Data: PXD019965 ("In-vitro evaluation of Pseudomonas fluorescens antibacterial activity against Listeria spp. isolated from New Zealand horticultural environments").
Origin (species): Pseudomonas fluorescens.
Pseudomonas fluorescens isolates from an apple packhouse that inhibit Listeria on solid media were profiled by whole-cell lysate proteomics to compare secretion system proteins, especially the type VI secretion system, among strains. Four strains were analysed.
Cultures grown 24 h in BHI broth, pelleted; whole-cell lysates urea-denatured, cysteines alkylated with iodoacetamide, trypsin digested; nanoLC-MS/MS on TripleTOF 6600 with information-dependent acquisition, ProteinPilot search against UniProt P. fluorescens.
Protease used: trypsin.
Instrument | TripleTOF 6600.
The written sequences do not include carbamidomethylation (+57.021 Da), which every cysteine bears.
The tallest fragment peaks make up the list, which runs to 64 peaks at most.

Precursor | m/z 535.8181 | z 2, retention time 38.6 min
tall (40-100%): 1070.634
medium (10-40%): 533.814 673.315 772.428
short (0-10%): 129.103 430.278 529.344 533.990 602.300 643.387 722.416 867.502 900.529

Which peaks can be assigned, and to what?
430.278 [y4], 529.344 [y5], 643.387 [y6], 772.428 [y7], 900.529 [y8], 722.416 [b7-18], 1070.634 [precursor]

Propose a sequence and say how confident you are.
GLKENVVVGR [99%]

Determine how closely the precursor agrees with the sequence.
Referenced to the computed m/z of 535.8195, the error is -2.6 ppm.